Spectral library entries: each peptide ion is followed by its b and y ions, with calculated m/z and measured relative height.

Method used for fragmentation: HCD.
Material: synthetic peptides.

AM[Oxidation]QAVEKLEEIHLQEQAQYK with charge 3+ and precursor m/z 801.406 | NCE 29
147.113,44 y1
219.080,56 b2
310.176,67 y2
347.138,56 b3
418.175,56 b4
438.235,22 y3
509.272,22 y4
517.244,33 b5
572.791,89 y9++
629.333,67 y10++
637.330,33 y5
693.854,22 y11++
698.350,44 b12++
754.893,33 b13++
758.376,22 y12++
766.373,56 y6
814.918,22 y13++
818.922,22 b14++
878.965,44 y14++
883.443,22 b15++
887.466,22 b8
894.432,89 y7
943.486,100 y15++
947.472,22 b16++
982.991,22 b17++
993.021,78 y16++
1007.516,100 y8
1016.508,11 b9
1028.539,89 y17++
1047.020,44 b18++
1092.568,89 y18++
1128.552,11 b19++
1144.575,56 y9
1145.551,67 b10
1258.635,44 b11

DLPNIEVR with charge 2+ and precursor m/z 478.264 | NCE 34
175.119,11 y1
229.118,8 b2
274.187,31 y2
364.208,67 y6++
403.230,19 y3
516.314,35 y4
553.298,2 b5
630.357,67 y5
727.410,100 y6

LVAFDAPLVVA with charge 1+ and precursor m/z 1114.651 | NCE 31
213.160,30 b2
284.197,43 b3
288.192,15 y3
431.265,7 b4
498.329,100 y5
546.292,24 b5
569.366,10 y6
617.329,47 b6
714.382,51 b7
827.466,43 b8
926.535,30 b9
1025.603,4 b10

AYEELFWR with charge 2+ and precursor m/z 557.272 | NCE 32
175.119,15 y1
235.108,35 b2
311.179,2 y4++
361.198,22 y2
364.150,7 b3
493.193,4 b4
508.267,38 y3
621.351,35 y4
750.393,55 y5
879.436,100 y6
1042.499,4 y7

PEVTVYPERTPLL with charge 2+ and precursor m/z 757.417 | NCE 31
132.102,6 y1
227.103,100 b2
245.186,1 y2
326.171,63 b3
342.239,5 y3
413.245,1 y7++
427.219,27 b4
443.286,2 y4
494.777,2 y8++
526.287,15 b5
586.801,2 b10++
599.388,5 y5
635.327,1 b11++
689.350,8 b6
691.869,2 b12++
728.430,3 y6
825.483,90 y7
988.546,85 y8
1087.615,21 y9
1172.595,4 b10
1188.662,38 y10
1287.731,22 y11
1416.773,4 y12

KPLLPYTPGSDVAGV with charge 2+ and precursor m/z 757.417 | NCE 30
118.086,24 y1
175.108,52 y2
226.155,12 b2
246.145,43 y3
339.239,18 b3
452.323,100 b4
585.314,71 b11++
634.848,30 b12++
670.366,21 b13++
701.346,49 y8
712.439,15 b6
802.394,9 y9
813.487,92 b7
1054.593,7 b10
1062.510,13 y11
1169.620,90 b11
1268.688,52 b12
1339.726,22 b13
1396.747,12 b14

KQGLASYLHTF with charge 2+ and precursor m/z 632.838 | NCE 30
166.086,12 y1
257.161,19 b2
267.134,52 y2
314.182,4 b3
404.193,71 y3
427.266,10 b4
431.245,1 b8++
498.303,11 b5
499.775,100 b9++
517.277,14 y4
550.298,86 b10++
568.790,5 y10++
585.336,4 b6
680.340,10 y5
748.399,18 b7
767.372,16 y6
838.409,23 y7
861.483,86 b8
951.493,5 y8
998.542,23 b9
1008.515,51 y9
1136.573,19 y10

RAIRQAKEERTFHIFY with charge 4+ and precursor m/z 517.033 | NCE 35
182.081,11 y1
249.169,1 b4++
329.150,11 y2
477.286,2 b8++
496.279,4 b12+++
541.966,100 b13+++
579.660,20 b14+++
628.683,4 b15+++
743.916,1 b12++
812.445,4 b13++

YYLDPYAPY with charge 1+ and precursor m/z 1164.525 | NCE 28
279.134,52 y2
327.134,23 b2
350.171,21 y3
440.218,5 b3
555.245,30 b4
610.287,36 y5
652.298,10 b5
725.314,3 y6
815.361,17 b6
886.398,100 b7
983.451,2 b8

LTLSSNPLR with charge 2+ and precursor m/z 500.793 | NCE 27
175.119,3 y1
215.139,52 b2
385.256,13 y3
393.727,14 y7++
415.255,3 b4
444.251,5 y8++
499.299,9 y4
586.331,31 y5
673.363,84 y6
786.447,100 y7
887.495,20 y8